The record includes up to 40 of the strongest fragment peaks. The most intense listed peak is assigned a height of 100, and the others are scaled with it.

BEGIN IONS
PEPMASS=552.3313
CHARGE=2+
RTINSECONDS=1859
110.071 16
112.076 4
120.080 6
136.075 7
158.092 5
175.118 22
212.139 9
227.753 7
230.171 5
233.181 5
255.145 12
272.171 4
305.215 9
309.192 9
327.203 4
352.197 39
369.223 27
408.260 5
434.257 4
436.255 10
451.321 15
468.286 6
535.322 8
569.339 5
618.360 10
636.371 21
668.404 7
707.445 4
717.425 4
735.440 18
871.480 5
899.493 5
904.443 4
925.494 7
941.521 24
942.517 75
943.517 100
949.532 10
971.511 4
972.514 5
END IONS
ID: (tmtpro)-MVTVPPR (near certain, 99%)
PTMs: a TMTpro tag on the N-terminus
Formula: C43[13C]7H87N11[15N]2O12S
Monoisotopic mass: 1102.6493 Da
Error: -1.2 ppm
Explained intensity: 39%
Backbone bonds with an ion: 6 of 6
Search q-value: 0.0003
Source protein: Major vault protein (MVP, Q14764)
Protein's organism: Homo sapiens
Observed mass: 1102.648 Da
Stretches of unproven order: none
Fragment matches: 175.118 = y1 +R, 272.171 = y2 +P, 369.223 = y3 +P, 468.286 = y4 +V, 569.339 = y5 +T, 668.404 = y6 +V, 436.255 = b1 +(tmtpro)-M, 535.322 = b2 +V, 636.371 = b3 +T, 735.440 = b4 +V, 158.092 = y1-NH3, 255.145 = y2-NH3, 352.197 = y3-NH3, 618.360 = b3-H2O, 717.425 = b4-H2O, 408.260 = a1, 707.445 = a4, 305.215 = intact tag

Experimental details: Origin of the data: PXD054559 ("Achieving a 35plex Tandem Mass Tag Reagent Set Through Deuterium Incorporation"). The sample was obtained from Homo sapiens. The sample: material: cells. Cleavage enzyme: trypsin. Dissociation method: HCD.